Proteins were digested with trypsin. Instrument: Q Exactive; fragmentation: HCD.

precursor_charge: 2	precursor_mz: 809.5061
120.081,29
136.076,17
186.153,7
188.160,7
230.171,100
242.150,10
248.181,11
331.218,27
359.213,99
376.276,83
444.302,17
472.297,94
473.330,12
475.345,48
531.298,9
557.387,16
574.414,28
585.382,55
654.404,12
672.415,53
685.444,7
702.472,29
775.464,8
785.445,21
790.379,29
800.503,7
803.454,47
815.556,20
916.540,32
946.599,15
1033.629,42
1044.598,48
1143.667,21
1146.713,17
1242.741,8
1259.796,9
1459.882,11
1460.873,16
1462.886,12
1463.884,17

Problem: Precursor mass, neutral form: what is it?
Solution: (m/z − 1.00728) × 2 = 1616.998 Da.

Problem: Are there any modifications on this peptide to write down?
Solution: Yes, the peptide bears a TMT 6/10/11-plex tag on the N-terminus and a TMT 6/10/11-plex tag on K10.

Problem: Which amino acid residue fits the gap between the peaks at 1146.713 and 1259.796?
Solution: Subtraction gives 113.083, which matches the residue mass of leucine or isoleucine (L/I) (113.084).

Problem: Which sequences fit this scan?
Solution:
* [TMT6plex]-ELISMIQVVK[TMT6plex] [very strong]

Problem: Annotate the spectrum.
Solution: 230.171: tag ion | 242.150: internal-IQ | 331.218: a1 | 359.213: b1 | 376.276: y1 | 444.302: a2 | 472.297: b2 | 475.345: y2 | 557.387: a3 | 574.414: y3 | 585.382: b3 | 654.404: b4-H2O | 672.415: b4 | 685.444: y4-NH3 | 702.472: y4 | 775.464: a5 | 785.445: b5-H2O | 800.503: prec-H2O++ | 803.454: b5 | 815.556: y5 | 916.540: b6 | 946.599: y6 | 1033.629: y7 | 1044.598: b7 | 1143.667: b8 | 1146.713: y8 | 1242.741: b9 | 1259.796: y9

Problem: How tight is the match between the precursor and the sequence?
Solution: Since the calculated m/z is 809.5043, the error works out to +2.2 ppm.

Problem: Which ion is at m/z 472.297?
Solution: m/z 472.297 corresponds to b2, i.e. the first 2 residues (EL), charge 1+.

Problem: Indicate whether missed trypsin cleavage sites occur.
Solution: None.